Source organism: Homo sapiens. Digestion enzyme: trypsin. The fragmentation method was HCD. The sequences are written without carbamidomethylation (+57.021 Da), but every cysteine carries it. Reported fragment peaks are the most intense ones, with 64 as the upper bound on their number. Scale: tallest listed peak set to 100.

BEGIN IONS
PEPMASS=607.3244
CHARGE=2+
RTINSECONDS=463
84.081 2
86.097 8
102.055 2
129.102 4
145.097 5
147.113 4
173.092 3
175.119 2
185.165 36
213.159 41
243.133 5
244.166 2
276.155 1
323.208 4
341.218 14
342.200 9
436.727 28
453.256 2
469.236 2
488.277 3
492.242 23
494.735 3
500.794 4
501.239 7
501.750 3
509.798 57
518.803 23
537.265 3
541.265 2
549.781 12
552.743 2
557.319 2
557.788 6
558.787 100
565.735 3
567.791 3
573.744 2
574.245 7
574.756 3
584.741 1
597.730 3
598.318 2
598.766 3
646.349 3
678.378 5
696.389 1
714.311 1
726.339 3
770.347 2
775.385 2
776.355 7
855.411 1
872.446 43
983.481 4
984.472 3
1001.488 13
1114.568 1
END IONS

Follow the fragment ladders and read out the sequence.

For the precursor at m/z 607.3244 in charge state 2+, the neutral mass is 1212.634 Da.

y series, C-terminal residue first, counted from water plus a proton (19.018):
y1 147.113: +128.095 = K
y2 276.155: +129.042 = E
y? 646.349: +370.194 = a gap of unknown composition
y? 775.385: +129.036 = E
y? 872.446: +97.061 = P
y? 1001.488: +129.042 = E
y? 1114.568: +113.080 = L/I
How far from the last y ion to MH+? 99.07 = V

Take a proton (1.007) as the start and read the b series from the N-terminus:
b2 213.159: +212.152 = possibly L/I + V
b3 342.200: +129.041 = E

Together the steps give VLEPE(370.194 Da)EK, with each open stretch written as its mass. I and L are not distinguished.

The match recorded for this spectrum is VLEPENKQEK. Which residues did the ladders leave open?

The gap of 370.194 is NKQ, calculated 370.196.
The whole peptide comes to 1212.635 Da, against 1212.634 measured.

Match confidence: near certain
Ion assignments:
y7: 872.45
b2: 213.16
a2: 185.17
y7++: 436.73
y8-H2O++: 492.24
y8: 1001.49
b3: 342.20
L/I immonium: 86.10
y9++: 557.79
internal-LE: 243.13
y8-H2O: 983.48
y1-H2O: 129.10
y1: 147.11
y8-NH3: 984.47
y5: 646.35
internal-PENKQE: 726.34
E immonium: 102.06
K-NH3 immonium: 84.08
internal-PENK: 469.24
prec-H2O++: 598.32
y6: 775.39
y2: 276.16
y9: 1114.57
y7-NH3: 855.41